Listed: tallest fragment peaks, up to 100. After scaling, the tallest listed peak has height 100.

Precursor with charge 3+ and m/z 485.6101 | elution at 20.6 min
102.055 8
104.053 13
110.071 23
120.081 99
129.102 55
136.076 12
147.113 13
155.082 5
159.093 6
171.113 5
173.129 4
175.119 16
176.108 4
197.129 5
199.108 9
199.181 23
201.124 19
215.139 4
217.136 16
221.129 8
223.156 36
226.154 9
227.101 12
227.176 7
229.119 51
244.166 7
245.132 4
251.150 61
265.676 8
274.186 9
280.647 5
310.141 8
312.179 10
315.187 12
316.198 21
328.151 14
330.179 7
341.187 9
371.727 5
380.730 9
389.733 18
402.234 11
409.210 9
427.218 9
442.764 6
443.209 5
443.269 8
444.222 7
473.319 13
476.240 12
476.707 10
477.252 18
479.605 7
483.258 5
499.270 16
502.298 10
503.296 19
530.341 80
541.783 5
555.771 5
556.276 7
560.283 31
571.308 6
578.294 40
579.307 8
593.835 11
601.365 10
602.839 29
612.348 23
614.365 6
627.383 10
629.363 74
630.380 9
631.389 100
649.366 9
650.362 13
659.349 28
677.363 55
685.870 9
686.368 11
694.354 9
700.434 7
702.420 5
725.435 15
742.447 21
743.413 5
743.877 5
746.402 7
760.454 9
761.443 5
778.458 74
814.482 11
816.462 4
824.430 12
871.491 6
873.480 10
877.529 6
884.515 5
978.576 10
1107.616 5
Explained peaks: y6 = 631.389, imm. F = 120.081, y5 = 530.341, y7 = 778.458, b2 = 251.150, y1-H2O = 129.102, b6 = 677.363, b5 = 578.294, a2 = 223.156, b5-H2O = 560.283, y11^2 = 602.839, b6-H2O = 659.349, imm. H = 110.071, y6^2 = 316.198, int(TV) = 201.124, y7^2 = 389.733, int(PET) = 328.151, y1 = 147.113, y4 = 473.319, b7 = 824.430, int(PE) = 227.101, y11-H2O^2 = 593.835, y9 = 978.576, y7-H2O = 760.454, a6 = 649.366, y7-H2O^2 = 380.730, int(PE-CO) = 199.108, int(PETV) = 427.218, int(PET-H2O) = 310.141, y5^2 = 265.676, imm. E = 102.055, precursor-H2O^3 = 479.605, b6-H2O^2 = 330.179, y8 = 877.529, y6-NH3 = 614.365, b5-H2O^2 = 280.647, y10 = 1107.616, int(AV) = 171.113, int(TV-CO) = 173.129
Best match: HLPETVFTGAVRK
Confidence in the match: almost certain
Other contenders: nothing close
Formula: C66H107N19O18
Share of listed intensity explained: 59%
Cleavages seen: 9 of 12
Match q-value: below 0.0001
Species: Cellulophaga lytica
Stretches of unproven order: H1-L2, A10-R12

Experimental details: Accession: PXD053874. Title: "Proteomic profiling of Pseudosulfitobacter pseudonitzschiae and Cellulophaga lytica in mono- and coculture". Organisms in this study: Cellulophaga lytica and Pseudosulfitobacter pseudonitzschiae. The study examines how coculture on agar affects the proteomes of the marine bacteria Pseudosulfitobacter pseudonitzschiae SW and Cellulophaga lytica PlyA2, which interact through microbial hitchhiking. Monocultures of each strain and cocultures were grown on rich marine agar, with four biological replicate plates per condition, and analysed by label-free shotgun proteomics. The sample: material: cells from agar colonies; medium: RMAR agar (1.2% agar). Peptides were generated by digestion with trypsin. Instrument and fragmentation method: Orbitrap Exploris 480, HCD.